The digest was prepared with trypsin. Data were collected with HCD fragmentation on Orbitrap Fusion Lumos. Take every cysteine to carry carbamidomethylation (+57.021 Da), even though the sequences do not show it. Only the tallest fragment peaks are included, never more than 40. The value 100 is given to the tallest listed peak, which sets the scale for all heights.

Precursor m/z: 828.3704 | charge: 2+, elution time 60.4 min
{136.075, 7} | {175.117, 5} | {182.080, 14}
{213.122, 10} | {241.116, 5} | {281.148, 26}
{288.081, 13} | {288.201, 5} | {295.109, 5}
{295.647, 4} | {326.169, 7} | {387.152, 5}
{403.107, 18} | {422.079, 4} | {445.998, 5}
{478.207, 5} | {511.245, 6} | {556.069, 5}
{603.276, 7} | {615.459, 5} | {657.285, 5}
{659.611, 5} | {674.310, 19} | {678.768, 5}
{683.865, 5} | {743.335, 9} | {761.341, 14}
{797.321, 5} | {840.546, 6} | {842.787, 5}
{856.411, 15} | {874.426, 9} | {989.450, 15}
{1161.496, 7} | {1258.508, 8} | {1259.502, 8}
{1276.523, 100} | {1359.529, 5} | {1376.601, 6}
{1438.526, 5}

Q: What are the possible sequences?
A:
  YPEVNASIDGDDVVY [very strong]

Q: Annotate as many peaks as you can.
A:
mz,ion
1276.523,b12
281.148,y2
674.310,b6
403.107,internal-DGDD
989.450,b9
856.411,b8-18
761.341,b7
182.080,y1
288.081,internal-DGD
874.426,b8
743.335,b7-18
1259.502,b12-17
1258.508,b12-18
326.169,internal-PEV
603.276,b5
136.075,immonium Y
1161.496,b11
511.245,internal-PEVNA
657.285,b6-17

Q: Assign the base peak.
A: It is b12 at m/z 1276.523: the first 12 residues (YPEVNASIDGDD), charge 1+.

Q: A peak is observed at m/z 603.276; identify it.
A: Assignment for m/z 603.276: b5, i.e. the first 5 residues (YPEVN), charge 1+.